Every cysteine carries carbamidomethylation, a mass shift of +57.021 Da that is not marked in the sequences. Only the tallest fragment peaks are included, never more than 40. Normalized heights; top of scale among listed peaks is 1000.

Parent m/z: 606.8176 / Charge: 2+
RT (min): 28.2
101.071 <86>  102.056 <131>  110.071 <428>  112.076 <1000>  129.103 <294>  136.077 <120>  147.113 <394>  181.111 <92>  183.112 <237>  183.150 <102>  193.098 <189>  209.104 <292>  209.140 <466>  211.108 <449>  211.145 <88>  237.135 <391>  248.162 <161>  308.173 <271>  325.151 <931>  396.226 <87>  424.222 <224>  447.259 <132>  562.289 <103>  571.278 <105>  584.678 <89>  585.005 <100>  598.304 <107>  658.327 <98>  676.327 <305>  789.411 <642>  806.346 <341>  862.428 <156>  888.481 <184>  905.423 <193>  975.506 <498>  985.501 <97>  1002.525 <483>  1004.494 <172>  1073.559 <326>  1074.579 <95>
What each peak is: 147.113 -> y1 +K | 248.162 -> y2 +T | 447.259 -> y4 +AQ | 562.289 -> y5 +D | 676.327 -> y6 +N | 789.411 -> y7 +L | 888.481 -> y8 +V | 1002.525 -> y9 +N | 1073.559 -> y10 +A | 211.108 -> b2 +(+42.01)-PA | 325.151 -> b3 +N | 424.222 -> b4 +V | 129.103 -> y1-H2O | 985.501 -> y9-NH3 | 193.098 -> b2-H2O | 112.076 -> a1 | 183.112 -> a2 | 396.226 -> a4 | 598.304 -> prec-NH3++ | 101.071 -> imm(Q)
Ranking:
#1 (+42.01)-PANVLNDAQTK (99%)
Modifications: acetylation on the N-terminus; Monoisotopic mass: 1211.6146 Da; Mass error: +5.0 ppm; Backbone bonds with an ion: 9 of 10; Species: Homo sapiens; Neutral mass: 1211.621 Da; Stretches of unproven order: A8-Q9

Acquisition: Sample species: Homo sapiens. Enzyme: trypsin. Fragmentation type: HCD.